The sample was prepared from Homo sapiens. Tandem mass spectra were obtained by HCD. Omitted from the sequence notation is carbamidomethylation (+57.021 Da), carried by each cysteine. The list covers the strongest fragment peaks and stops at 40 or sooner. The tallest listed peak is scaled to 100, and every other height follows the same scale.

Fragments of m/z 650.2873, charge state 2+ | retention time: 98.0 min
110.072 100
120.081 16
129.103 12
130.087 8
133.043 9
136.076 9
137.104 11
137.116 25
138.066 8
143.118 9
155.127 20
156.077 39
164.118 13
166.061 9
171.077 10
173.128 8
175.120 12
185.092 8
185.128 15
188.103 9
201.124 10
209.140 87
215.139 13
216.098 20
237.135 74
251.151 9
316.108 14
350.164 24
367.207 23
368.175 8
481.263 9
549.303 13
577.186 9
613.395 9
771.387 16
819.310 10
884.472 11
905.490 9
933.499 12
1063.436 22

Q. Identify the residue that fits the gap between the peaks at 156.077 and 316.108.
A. Gap 160.031: cysteine (C) with carbamidomethylation, residue mass 160.031.

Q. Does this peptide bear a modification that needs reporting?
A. Modifications to report: none.

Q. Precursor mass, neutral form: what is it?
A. The value is 1298.560 Da, the product of (m/z − 1.00728) and 2.

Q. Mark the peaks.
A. y1 at 156.077, y2 at 316.108, y4 at 577.186, y6 at 819.310, y8 at 1063.436, b2 at 237.135, b3 at 368.175, b4 at 481.263, y1-H2O at 138.066, b3-H2O at 350.164, a2 at 209.140, imm(H) at 110.072, imm(C(cam)) at 133.043

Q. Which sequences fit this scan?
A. HVMILECTCH - secure, 99%